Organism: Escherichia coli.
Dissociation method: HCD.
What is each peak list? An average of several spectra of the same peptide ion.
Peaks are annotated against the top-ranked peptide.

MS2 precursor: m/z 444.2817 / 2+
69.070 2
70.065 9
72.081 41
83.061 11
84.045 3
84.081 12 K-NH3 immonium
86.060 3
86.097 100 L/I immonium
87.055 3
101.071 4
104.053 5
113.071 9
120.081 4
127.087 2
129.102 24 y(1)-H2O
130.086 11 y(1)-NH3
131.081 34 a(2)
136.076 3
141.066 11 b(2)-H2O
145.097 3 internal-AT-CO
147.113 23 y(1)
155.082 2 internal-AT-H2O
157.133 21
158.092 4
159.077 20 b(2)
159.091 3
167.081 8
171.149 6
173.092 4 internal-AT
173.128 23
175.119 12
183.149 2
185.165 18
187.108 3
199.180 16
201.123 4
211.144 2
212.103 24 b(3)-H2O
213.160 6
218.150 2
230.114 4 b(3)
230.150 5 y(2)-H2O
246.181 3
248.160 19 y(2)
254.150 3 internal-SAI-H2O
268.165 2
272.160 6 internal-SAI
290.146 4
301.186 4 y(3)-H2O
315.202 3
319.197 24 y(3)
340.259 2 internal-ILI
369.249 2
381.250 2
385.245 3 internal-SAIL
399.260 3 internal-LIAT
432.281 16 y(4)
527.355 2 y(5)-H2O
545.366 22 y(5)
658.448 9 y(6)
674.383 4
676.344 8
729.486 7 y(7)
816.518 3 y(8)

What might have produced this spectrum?
ASAILIATK, secure, 99%